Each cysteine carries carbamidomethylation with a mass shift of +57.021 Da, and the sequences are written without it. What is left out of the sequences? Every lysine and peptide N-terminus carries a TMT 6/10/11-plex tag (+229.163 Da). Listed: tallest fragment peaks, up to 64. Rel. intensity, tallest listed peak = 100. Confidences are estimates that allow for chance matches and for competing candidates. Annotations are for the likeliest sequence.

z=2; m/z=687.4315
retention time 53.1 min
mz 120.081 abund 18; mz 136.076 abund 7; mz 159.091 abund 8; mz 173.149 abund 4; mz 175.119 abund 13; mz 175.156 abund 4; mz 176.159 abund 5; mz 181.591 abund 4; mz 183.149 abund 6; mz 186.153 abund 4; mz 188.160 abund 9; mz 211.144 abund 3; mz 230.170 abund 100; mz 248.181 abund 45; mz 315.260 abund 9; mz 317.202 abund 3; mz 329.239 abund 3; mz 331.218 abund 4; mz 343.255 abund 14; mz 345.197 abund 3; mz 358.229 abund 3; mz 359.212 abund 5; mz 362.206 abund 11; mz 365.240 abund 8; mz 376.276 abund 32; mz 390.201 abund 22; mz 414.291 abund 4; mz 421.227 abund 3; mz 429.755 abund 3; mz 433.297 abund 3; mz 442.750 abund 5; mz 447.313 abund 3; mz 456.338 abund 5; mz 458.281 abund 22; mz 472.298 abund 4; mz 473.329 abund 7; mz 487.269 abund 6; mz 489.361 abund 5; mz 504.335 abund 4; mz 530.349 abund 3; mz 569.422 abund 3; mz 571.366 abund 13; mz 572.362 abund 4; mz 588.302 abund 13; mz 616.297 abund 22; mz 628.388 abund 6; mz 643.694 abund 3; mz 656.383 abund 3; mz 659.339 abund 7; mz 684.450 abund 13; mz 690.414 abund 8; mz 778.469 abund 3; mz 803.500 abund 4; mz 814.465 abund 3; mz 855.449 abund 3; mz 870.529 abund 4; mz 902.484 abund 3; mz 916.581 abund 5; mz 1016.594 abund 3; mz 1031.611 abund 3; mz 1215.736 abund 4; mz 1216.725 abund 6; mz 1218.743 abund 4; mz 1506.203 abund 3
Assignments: y1 +K (376.276), y2 +Q (504.335), y3 +W (690.414), y4 +L (803.500), y5 +L (916.581), y6 +D (1031.611), b1 +L (343.255), b2 +D (458.281), b3 +L (571.366), b4 +L (684.450), b5 +W (870.529), a1 (315.260), immonium W (159.091), cleaved tag (230.170)
Ranking: {"LDLLWQK": "99%"}
Theoretical neutral mass: 1372.8484 Da; Mass error: +0.0 ppm; Share of listed intensity explained: 42%; Backbone bonds with an ion: 6 of 6; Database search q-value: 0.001; Protein match: DALR anticodon-binding domain-containing protein 3 (Dalrd3, Q641Y9); Organism: Rattus norvegicus; Observed mass: 1372.848 Da

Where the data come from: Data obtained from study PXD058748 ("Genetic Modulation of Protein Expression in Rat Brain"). The sample comes from Rattus norvegicus. Sample conditions: material: whole brain. The proteins were cleaved with trypsin. Recorded with HCD fragmentation (instrument: Orbitrap Fusion).